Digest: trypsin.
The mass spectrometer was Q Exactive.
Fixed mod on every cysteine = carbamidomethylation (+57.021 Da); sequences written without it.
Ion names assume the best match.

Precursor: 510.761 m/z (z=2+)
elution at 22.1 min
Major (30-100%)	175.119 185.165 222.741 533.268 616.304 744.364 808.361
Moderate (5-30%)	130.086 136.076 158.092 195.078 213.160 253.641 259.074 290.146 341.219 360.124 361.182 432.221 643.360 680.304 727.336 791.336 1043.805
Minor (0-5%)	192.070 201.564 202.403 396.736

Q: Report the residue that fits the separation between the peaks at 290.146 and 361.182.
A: Gap: 71.036 | Match: alanine (A) | Residue mass: 71.037

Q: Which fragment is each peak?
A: {"158.09": "y1-NH3", "175.12": "y1", "185.17": "a2", "213.16": "b2", "290.15": "y2", "341.22": "b3", "361.18": "y3", "432.22": "y4", "533.27": "y5", "616.30": "y6-CH4SO", "680.30": "y6", "744.36": "y7-CH4SO", "791.34": "y7-NH3", "808.36": "y7"}

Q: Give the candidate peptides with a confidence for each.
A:
1. LVQM[Oxidation]TAADR (0.99)

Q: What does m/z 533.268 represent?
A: The peak at m/z 533.268 is the ion y5, which here means the last 5 residues (TAADR), charge 1+.